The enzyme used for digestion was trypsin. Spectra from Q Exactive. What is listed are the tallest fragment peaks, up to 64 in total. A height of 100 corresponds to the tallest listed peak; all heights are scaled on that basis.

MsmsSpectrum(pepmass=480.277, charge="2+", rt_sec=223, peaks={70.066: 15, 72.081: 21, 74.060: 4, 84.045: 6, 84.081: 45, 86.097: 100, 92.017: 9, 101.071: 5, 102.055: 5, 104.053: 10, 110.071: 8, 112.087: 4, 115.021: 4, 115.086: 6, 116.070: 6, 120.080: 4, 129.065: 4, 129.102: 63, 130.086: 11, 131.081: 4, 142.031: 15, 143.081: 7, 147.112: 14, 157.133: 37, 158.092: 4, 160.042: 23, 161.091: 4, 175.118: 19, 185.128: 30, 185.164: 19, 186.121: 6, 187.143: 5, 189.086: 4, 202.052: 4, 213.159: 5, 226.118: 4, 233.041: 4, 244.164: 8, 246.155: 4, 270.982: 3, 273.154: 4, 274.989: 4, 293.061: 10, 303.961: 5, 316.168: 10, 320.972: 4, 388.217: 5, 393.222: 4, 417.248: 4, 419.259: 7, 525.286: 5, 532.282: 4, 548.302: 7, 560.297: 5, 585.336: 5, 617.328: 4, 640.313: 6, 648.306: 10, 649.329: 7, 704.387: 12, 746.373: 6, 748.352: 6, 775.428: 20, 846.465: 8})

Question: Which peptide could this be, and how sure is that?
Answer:
1. LAAGVESGKK, 99%

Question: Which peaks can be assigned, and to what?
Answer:
ion	m/z
imm V	72.081
imm E-H2O	84.045
imm K-NH3	84.081
imm L/I	86.097
imm E	102.055
y1-H2O	129.102
y1-NH3	130.086
y1	147.112
a2	157.133
b2	185.128
internal SGK	273.154
y8²⁺	388.217
y4	419.259
y5	548.302
y7	704.387
y8	775.428
y9	846.465

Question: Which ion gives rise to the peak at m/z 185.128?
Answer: What appears at m/z 185.128 is b2, namely the first 2 residues (LA), charge 1+.

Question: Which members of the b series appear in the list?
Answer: b2.

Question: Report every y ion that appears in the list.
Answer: y1, y4, y5, y7, y8 and y9.

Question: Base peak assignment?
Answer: Identity of m/z 86.097: imm L/I - the immonium ion of leucine or isoleucine.